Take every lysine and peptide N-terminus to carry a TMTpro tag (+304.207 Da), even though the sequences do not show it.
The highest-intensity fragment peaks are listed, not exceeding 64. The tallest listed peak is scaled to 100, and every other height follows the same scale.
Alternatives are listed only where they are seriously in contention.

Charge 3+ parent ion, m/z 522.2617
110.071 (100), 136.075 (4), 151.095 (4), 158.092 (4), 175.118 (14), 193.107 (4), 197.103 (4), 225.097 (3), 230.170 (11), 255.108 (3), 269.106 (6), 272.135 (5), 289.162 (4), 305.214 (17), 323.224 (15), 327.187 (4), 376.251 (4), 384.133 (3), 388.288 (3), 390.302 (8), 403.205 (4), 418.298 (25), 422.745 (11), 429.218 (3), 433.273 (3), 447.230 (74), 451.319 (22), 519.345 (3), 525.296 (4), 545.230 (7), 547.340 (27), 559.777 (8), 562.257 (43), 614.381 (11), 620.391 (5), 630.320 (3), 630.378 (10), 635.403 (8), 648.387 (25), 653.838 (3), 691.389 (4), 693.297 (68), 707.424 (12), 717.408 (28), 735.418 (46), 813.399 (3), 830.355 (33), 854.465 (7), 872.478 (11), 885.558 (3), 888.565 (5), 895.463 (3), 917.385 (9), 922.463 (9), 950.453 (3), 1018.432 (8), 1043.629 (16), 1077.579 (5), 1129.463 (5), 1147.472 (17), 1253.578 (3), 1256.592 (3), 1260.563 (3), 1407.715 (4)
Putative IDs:
1. IETSHMDGTNR | near certain, 99%
Modifications: only the fixed ones; Formula: C57[13C]7H106N18[15N]2O23S; Calculated monoisotopic mass: 1563.7636 Da; Precursor error: -0.2 ppm; Cleavages seen: 9 of 10; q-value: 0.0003; Source protein: Nidogen-1 (Nid1, P10493); Position in protein: 1088-1098; Order not fixed by the main ion series: G8-T9
Explained peaks:
* 175.118 = y1
* 289.162 = y2
* 447.230 = y4
* 562.257 = y5
* 693.297 = y6
* 830.355 = y7
* 917.385 = y8
* 1018.432 = y9
* 1147.472 = y10
* 418.298 = b1
* 547.340 = b2
* 648.387 = b3
* 735.418 = b4
* 872.478 = b5
* 559.777 = b7²⁺
* 158.092 = y1-NH3
* 272.135 = y2-NH3
* 429.218 = y4-H2O
* 545.230 = y5-NH3
* 1129.463 = y10-H2O
* 630.378 = b3-H2O
* 717.408 = b4-H2O
* 854.465 = b5-H2O
* 390.302 = a1
* 519.345 = a2
* 620.391 = a3
* 707.424 = a4
* 197.103 = int(SH-CO)
* 225.097 = int(SH)
* 269.106 = int(HM)
* 384.133 = int(HMD)
* 110.071 = imm H
* 305.214 = intact tag

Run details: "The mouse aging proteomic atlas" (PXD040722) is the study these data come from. Source organism: Mus musculus. Sample conditions: strain: C57BL/6J; genotype: wild type; mixed in run: ages 6, 15, 24 and 30 months. Cleaved with trypsin. Recorded on Orbitrap Fusion Lumos.